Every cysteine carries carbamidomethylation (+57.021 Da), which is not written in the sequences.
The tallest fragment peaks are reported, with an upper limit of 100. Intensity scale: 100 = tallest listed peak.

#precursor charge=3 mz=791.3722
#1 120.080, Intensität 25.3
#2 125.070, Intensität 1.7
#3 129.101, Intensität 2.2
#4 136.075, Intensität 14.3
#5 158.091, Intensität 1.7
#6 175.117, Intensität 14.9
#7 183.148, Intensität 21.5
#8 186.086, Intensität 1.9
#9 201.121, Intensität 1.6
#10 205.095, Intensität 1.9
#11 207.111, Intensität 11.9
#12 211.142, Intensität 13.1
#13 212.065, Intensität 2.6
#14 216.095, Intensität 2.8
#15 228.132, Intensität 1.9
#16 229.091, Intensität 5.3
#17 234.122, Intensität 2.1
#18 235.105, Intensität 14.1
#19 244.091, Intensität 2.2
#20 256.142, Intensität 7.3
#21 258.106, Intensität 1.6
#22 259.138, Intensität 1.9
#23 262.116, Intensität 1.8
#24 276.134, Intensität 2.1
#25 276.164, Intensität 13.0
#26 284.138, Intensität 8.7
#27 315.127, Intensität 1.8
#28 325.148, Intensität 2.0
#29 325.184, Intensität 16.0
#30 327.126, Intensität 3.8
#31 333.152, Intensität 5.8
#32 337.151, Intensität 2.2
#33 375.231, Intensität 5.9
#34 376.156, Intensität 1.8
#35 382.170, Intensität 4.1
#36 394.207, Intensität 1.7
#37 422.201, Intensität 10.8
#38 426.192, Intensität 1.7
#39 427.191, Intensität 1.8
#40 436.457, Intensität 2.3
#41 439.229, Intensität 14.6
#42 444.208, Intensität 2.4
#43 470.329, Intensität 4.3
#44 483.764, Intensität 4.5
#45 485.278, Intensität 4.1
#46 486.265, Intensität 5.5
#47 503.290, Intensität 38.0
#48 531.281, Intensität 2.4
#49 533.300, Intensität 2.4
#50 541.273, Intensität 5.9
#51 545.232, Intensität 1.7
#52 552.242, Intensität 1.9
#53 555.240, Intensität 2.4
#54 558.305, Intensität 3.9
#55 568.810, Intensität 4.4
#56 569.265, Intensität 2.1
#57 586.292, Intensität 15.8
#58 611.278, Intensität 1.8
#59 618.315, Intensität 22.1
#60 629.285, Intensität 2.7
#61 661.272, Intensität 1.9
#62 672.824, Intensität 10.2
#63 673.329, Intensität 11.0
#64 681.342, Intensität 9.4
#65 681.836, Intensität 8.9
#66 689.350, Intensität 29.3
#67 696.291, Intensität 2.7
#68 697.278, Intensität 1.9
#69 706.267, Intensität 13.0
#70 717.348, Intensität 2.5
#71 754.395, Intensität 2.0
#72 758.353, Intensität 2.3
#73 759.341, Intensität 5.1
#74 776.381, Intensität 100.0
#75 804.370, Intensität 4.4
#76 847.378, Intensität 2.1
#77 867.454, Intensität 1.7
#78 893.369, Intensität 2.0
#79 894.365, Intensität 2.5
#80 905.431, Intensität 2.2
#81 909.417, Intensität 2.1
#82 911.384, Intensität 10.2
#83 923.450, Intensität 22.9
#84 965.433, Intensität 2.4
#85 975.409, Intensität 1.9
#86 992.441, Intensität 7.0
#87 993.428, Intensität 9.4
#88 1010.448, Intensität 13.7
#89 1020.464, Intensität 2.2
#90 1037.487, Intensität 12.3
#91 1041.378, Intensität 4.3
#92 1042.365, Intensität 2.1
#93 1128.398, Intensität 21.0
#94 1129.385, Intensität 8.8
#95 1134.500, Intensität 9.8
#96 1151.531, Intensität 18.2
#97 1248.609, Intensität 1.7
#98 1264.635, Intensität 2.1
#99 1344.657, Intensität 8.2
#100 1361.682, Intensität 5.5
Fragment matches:
776.381  y7
503.290  y4
689.350  y6
120.080  immonium F
923.450  y8
618.315  y5
183.148  int PL-CO
1151.531  y10
325.184  int PLN
586.292  int PLNNF
175.117  y1
136.075  immonium Y
235.105  b2
1010.448  b9
211.142  int PL
276.164  y2
1037.487  y9
207.111  a2
673.329  y12-NH3^2 13C
672.824  y12-NH3^2
911.384  b8
1134.500  y10-NH3
681.342  y12^2
993.428  b9-NH3
992.441  b9-H2O
375.231  y3
333.152  int FGQ
486.265  y4-NH3
229.091  int NN
485.278  y4-H2O
382.170  b3
216.095  int TN
696.291  b6
894.365  b8-H2O 13C
244.091  int DQ
1020.464  y9-NH3
905.431  y8-H2O
234.122  int NF-CO
893.369  b8-H2O
259.138  y2-NH3
205.095  int FG
228.132  int LN
186.086  int GQ
376.156  int NNF
262.116  int NF
315.127  int GQE
158.091  y1-NH3
258.106  int QE
201.121  int VT
Sequence: YAFGQETNVPLNNFSADQVTR at M+1 - 0.90
PTMs: none
Matched intensity: 72%
Cleavages seen: 15 of 20
Residues whose order the peaks leave open: Y1-A2, G4-E6, T7-N8, P10-L11

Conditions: Sample organism: Homo sapiens. Digestion protease: trypsin. Fragmented by HCD.